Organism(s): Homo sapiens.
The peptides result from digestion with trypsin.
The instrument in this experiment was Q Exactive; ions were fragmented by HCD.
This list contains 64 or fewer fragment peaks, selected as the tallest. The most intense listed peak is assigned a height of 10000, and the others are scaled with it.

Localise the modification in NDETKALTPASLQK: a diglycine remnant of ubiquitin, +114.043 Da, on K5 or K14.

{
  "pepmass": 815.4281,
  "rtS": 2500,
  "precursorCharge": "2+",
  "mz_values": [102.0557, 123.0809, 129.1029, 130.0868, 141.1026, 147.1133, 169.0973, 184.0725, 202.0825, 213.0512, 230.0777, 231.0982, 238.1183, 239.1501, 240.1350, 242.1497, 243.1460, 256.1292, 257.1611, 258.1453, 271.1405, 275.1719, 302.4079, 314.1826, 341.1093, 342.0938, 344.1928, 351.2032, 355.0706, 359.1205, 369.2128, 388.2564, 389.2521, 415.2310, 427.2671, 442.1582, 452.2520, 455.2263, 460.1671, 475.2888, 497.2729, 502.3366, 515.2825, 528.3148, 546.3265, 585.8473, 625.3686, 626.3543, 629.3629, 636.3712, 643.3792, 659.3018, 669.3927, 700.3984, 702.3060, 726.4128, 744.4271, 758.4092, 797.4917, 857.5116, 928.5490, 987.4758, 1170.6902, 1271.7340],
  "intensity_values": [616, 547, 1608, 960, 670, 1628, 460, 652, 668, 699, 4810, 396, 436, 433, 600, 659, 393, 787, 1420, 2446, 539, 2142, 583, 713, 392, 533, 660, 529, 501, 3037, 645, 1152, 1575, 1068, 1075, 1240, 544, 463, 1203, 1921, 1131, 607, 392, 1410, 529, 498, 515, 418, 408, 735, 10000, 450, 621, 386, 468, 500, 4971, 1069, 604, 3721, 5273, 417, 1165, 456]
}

K5 carries the modification: NDETK[+114.0429]ALTPASLQK. Fits K5, not K14: y6 at 643.3792, y7 at 744.4271 and y9 at 928.5490.

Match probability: 99%
Peak identities: 102.06 -> E immonium; 129.10 -> y1-H2O; 130.09 -> y1-NH3; 141.10 -> internal-PA-CO; 147.11 -> y1; 169.10 -> internal-PA; 202.08 -> a2; 213.05 -> b2-NH3; 230.08 -> b2; 231.10 -> internal-ET; 238.12 -> internal-PAS-H2O; 242.15 -> internal-LQ; 256.13 -> internal-PAS; 257.16 -> y2-H2O; 258.15 -> y2-NH3; 275.17 -> y2; 314.18 -> internal-K[+114.0429]A; 341.11 -> b3-H2O; 342.09 -> b3-NH3; 344.19 -> internal-TK[+114.0429]; 359.12 -> b3; 369.21 -> internal-PASL; 388.26 -> y3; 415.23 -> internal-TK[+114.0429]A; 427.27 -> internal-K[+114.0429]AL; 442.16 -> b4-H2O; 460.17 -> b4; 475.29 -> y4; 497.27 -> internal-PASLQ; 528.31 -> y5-H2O; 546.33 -> y5; 585.85 -> y10²⁺; 625.37 -> y6-H2O; 626.35 -> y6-NH3; 636.37 -> y11²⁺; 643.38 -> y6; 702.31 -> b5; 726.41 -> y7-H2O; 744.43 -> y7; 758.41 -> y13²⁺; 857.51 -> y8; 928.55 -> y9; 987.48 -> b8; 1170.69 -> y10; 1271.73 -> y11